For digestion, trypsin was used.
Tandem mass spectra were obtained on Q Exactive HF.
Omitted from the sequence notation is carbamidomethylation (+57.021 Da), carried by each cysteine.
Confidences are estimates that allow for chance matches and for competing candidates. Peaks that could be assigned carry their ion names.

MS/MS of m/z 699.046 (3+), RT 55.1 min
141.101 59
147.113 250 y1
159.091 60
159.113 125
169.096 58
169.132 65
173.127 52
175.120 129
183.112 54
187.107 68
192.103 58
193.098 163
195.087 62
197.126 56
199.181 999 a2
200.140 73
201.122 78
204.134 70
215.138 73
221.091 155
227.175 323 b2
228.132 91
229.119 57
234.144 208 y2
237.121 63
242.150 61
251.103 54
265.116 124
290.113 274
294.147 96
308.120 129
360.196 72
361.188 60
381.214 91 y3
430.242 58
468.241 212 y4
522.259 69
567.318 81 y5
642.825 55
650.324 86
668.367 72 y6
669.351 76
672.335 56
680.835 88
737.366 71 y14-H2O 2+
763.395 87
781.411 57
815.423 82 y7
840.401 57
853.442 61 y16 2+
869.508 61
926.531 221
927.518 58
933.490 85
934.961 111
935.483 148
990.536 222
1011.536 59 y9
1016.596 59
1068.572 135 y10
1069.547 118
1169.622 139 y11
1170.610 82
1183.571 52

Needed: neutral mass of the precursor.
First m/z − 1.00728, then × 3: 2094.116 Da.

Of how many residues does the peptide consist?
19 amino acid residues.

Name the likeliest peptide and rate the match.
{"LIYTLQGHTGPVFTVSFSK": "99%"}

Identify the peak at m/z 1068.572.
m/z 1068.572 is labelled y10, which refers to the last 10 residues (GPVFTVSFSK), charge 1+.